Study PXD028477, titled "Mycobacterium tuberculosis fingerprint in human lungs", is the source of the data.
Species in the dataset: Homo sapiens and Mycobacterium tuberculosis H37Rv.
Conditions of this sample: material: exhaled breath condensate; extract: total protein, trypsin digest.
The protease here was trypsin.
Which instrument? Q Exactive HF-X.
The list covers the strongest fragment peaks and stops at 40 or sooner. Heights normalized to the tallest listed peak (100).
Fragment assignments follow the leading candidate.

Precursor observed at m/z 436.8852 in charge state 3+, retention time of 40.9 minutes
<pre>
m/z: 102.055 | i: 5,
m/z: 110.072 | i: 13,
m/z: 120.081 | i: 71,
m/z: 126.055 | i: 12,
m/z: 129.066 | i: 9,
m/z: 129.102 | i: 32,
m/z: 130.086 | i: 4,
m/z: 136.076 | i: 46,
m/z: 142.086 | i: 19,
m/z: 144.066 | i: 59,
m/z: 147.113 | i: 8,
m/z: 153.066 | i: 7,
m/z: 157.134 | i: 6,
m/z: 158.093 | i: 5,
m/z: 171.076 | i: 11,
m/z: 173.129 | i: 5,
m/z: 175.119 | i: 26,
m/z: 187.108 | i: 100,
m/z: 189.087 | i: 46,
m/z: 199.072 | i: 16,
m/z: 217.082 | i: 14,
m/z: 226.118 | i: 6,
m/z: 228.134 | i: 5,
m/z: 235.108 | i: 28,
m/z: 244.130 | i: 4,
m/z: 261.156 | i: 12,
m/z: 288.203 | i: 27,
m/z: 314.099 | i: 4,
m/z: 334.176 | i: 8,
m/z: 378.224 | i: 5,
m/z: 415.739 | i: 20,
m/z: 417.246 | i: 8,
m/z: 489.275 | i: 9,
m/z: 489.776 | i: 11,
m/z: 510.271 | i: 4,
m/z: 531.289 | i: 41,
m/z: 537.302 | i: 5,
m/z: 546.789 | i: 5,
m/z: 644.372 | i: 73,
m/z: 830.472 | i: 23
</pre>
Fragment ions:
y1 +R: 175.119
y2 +L: 288.203
y3 +E: 417.246
y4 +N: 531.289
y5 +L: 644.372
y6 +K[Carboxymethyl]: 830.472
y6++: 415.739
y7++ +F: 489.275
y8++ +D: 546.789
b2 +DT: 217.082
y1-NH3: 158.093
b2-H2O: 199.072
b3-H2O: 314.099
a2: 189.087
int. LN: 228.134
int. FK[Carboxymethyl]: 334.176
imm. E: 102.055
imm. F: 120.081
y7++ 13C: 489.776
Candidate peptides:
#1 DTDFK[Carboxymethyl]LNELR: favoured
Neutral mass: 1307.634 Da